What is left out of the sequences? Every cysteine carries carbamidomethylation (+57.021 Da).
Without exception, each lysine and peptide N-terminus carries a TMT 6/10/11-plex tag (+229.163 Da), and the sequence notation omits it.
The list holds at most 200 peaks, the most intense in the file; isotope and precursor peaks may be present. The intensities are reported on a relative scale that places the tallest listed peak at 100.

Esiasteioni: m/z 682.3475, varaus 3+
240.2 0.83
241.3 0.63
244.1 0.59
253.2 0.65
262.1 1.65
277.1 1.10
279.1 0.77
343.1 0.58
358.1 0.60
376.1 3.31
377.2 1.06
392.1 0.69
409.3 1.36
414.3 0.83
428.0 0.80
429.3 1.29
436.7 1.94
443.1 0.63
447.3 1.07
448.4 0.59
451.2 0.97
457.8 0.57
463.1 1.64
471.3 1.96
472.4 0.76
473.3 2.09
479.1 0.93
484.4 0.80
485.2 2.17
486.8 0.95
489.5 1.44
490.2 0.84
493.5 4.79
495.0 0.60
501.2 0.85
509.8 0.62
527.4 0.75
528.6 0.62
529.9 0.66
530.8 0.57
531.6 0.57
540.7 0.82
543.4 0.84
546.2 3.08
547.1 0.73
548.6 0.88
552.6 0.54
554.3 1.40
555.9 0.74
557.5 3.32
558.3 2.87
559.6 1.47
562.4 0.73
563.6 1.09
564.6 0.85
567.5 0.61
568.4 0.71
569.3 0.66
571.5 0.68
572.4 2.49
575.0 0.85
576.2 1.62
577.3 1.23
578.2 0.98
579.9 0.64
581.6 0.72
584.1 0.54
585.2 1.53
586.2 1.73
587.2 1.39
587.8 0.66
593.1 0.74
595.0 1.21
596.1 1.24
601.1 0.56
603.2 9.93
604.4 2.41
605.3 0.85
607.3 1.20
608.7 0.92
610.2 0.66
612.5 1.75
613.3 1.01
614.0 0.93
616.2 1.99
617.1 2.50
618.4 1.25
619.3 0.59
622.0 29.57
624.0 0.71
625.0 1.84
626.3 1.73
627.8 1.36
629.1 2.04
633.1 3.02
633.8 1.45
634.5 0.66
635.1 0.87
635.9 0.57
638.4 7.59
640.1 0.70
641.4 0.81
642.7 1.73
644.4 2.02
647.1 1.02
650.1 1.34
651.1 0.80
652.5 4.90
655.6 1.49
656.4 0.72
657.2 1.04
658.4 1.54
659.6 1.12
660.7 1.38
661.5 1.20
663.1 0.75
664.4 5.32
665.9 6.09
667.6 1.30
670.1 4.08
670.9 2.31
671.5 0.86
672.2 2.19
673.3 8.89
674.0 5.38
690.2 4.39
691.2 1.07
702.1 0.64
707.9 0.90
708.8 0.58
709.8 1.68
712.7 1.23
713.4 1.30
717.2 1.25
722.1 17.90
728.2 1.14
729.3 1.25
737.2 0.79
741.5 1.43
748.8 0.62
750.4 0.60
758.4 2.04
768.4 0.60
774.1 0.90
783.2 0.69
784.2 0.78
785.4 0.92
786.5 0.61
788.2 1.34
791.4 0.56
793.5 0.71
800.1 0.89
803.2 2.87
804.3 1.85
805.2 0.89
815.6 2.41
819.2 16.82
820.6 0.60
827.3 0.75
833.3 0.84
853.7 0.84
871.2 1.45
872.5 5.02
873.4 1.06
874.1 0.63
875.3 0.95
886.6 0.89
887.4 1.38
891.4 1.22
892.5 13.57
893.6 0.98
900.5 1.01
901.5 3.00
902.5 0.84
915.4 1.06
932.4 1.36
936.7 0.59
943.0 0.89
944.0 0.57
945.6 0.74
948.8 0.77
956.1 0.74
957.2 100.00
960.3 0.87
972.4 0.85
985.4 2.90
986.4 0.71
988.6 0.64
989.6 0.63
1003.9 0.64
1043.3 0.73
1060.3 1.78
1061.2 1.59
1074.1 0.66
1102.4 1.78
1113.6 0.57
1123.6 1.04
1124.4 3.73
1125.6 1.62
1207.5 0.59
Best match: LAASGEGGLQELSGHFEN
Certainty: firm, 99%
Lower-ranked matches: none found
Modifications: only the fixed ones; Error: +7.0 ppm; Cleavages seen: 12 of 17; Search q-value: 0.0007; Protein: Drebrin (DBN1, Q16643); Residues: 43-60; Neutral mass: 2044.021 Da; Order not shown by the fragments: L1-A3, G5-E6, Q10-E11
Fragment matches: 546.2 (y4), 603.2 (y5), 690.2 (y6), 803.2 (y7), 644.4 (y12++), 485.2 (b3), 572.4 (b4), 758.4 (b6), 872.5 (b8), 985.4 (b9), 622.0 (b11++), 722.1 (b13++), 819.2 (b15++), 892.5 (b16++), 957.2 (b17++), 672.2 (y6-H2O), 673.3 (y6-NH3), 547.1 (y4 13C), 604.4 (y5 13C), 691.2 (y6 13C), 804.3 (y7 13C), 873.4 (b8 13C), 986.4 (b9 13C)

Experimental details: Biological source: Homo sapiens. Conditions of this sample: material: cells (streptavidin-enriched proximity-labeled proteins); genotype: doxycycline-inducible AT1R-APEX overexpression; extract: biotin-streptavidin enrichment; method: TMT multiplexed labeling, Orbitrap. The proteins were cleaved with trypsin. Fragmentation was done with CID. Fragments were measured at unit resolution, so match them within 0.5 m/z.